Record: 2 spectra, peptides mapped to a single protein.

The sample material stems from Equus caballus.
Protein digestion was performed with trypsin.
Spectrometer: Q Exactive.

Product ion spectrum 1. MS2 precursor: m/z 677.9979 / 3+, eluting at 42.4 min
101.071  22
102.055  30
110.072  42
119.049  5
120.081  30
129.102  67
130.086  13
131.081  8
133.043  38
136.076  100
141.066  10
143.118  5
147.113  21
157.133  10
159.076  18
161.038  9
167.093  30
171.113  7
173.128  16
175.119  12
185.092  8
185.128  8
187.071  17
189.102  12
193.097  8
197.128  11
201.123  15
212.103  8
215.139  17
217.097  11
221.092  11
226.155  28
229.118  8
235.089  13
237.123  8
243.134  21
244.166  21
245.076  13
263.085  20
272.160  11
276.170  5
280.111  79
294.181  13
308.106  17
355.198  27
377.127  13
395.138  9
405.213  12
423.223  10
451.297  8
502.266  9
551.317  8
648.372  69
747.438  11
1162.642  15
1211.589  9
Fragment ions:
- y1 +K, 147.11
- y2 +F, 294.18
- y3 +E, 423.22
- y4 +K, 551.32
- y5 +P, 648.37
- y6 +V, 747.44
- y10, 1211.59
- b2 +C(cam)F, 308.11
- b3 +S, 395.14
- y1-H2O, 129.10
- y1-NH3, 130.09
- y2-H2O, 276.17
- y3-H2O, 405.21
- b3-H2O, 377.13
- a1, 133.04
- a2, 280.11
- int. SA-CO, 131.08
- int. SA-H2O, 141.07
- int. AL-CO, 157.13
- int. SA, 159.08
- int. AL, 185.13
- int. EG, 187.07
- int. GY-CO, 193.10
- int. VP, 197.13
- int. LD-CO, 201.12
- int. LE-CO, 215.14
- int. GY, 221.09
- int. PK, 226.16
- int. LD, 229.12
- int. LE, 243.13
- int. DE, 245.08
- int. SAL, 272.16
- int. PKE, 355.20
- int. PKEF, 502.27
- immonium E, 102.06
- immonium F, 120.08
- immonium Y, 136.08
Sequence: C(cam)FSALELDEGYVPKEFK (confidence 0.99)

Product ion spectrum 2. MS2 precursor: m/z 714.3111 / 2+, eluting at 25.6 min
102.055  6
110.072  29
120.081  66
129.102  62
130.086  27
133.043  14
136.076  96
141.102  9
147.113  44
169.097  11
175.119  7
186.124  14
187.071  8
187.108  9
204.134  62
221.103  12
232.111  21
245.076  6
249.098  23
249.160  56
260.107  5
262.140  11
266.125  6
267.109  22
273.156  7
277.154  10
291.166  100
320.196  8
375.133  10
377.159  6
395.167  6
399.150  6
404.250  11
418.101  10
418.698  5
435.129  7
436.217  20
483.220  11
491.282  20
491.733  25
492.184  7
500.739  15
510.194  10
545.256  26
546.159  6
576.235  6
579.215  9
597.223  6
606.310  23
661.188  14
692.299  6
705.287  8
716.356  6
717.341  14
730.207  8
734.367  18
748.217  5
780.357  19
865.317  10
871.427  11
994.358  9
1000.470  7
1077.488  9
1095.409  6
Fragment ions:
- y1 +K, 147.11
- y2 +G, 204.13
- y3 +S, 291.17
- y4 +I, 404.25
- y5 +S, 491.28
- y6 +D, 606.31
- y7 +Q, 734.37
- y8 +H, 871.43
- y8++, 436.22
- y9 +E, 1000.47
- y9++, 500.74
- y10++ +C(triox), 576.24
- b2 +YI, 277.15
- y1-H2O, 129.10
- y1-NH3, 130.09
- y2-H2O, 186.12
- y2-NH3, 187.11
- y3-H2O, 273.16
- y7-H2O, 716.36
- y7-NH3, 717.34
- y9-H2O++, 491.73
- a2, 249.16
- int. EH-H2O, 249.10
- int. HQ, 266.13
- int. EH, 267.11
- int. EHQ-H2O, 377.16
- int. EHQ, 395.17
- int. C(triox)EH, 418.10
- int. EHQD, 510.19
- int. C(triox)EHQ, 546.16
- immonium E, 102.06
- immonium H, 110.07
- immonium Y, 136.08
Sequence: YIC(triox)EHQDSISGK (confidence 0.90)

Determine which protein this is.
Albumin (ALB, P35747).

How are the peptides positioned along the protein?
YICEHQDSISGK (286-297), CFSALELDEGYVPKEFK (510-526).

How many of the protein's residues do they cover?
The covered part amounts to 29 of 607 residues (5%).